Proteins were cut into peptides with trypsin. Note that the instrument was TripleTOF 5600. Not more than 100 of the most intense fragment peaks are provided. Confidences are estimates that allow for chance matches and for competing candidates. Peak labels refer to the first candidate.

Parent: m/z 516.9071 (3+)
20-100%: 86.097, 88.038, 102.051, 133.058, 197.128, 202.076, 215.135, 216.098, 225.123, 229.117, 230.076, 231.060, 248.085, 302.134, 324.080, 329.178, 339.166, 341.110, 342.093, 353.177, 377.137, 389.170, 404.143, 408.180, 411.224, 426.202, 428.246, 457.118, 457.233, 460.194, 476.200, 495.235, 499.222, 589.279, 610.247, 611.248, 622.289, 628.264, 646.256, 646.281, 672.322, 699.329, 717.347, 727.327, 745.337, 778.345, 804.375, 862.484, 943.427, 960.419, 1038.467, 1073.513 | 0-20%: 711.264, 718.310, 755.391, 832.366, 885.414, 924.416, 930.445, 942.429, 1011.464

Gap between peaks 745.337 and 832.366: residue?
The residue matching the gap of 87.029 is serine (S), residue mass 87.032.

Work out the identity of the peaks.
86.097: imm(L/I), 88.038: imm(D), 133.058: y(1), 215.135: a(2), 216.098: internal SQ, 225.123: b(2)-H2O, 229.117: internal VE, 230.076: y(2)-H2O, 231.060: y(2)-NH3, 248.085: y(2), 302.134: internal SDV, 329.178: a(3), 339.166: b(3)-H2O, 377.137: y(3), 404.143: internal NSSD, 426.202: b(4)-H2O, 476.200: y(4), 589.279: y(5), 628.264: b(6)-H2O, 646.256: b(6), 699.329: y(6)-H2O, 717.347: y(6), 727.327: b(7)-H2O, 745.337: b(7), 804.375: y(7), 832.366: b(8), 885.414: y(8)-H2O, 942.429: b(9)-H2O, 960.419: b(9), 1073.513: b(10)

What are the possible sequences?
EINSSDVSQLVEDN (confidence 0.99)

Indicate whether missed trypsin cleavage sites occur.
No, none.

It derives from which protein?
Lipoprotein YgdI/YgdR-like SH3-like domain-containing protein (KPZU09_10180, A0A919LXC5), residues 101 to 114 (not unique: other genes encoding it, 2).